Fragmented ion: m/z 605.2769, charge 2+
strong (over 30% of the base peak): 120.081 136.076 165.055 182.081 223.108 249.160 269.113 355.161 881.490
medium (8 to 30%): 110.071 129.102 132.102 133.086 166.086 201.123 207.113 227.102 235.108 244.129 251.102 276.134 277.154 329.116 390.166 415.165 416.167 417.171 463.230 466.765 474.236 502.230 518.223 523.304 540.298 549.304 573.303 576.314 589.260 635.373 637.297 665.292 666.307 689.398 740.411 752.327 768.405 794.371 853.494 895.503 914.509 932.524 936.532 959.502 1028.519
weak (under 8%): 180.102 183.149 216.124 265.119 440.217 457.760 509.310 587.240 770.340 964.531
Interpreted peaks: 182.081: y(1) +Y; 269.113: y(2) +S; 770.340: y(6); 277.154: b(2) +YI; 440.217: b(3) +Y; 666.307: b(5) +PE; 794.371: b(6) +Q; 251.102: y(2)-18; 752.327: y(6)-18; 249.160: a(2); 355.161: internal-PEQ; 390.166: internal-YPE; 502.230: internal-PEQF; 518.223: internal-YPEQ; 589.260: internal-PEQFS; 120.081: immonium F; 136.076: immonium Y
Rank 1: YIYPEQFSY (0.99)
Modifications: none
Error: +0.2 ppm
Protein: General transcription and DNA repair factor IIH helicase subunit XPD (ERCC2, P18074)
Location: 16-24

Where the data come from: The material is from Homo sapiens. Recorded for this sample: extract: HLA-I bound peptides (immunoprecipitation). The experiment did not involve protease digestion of the sample. Recorded with HCD fragmentation (instrument: Orbitrap Fusion Lumos).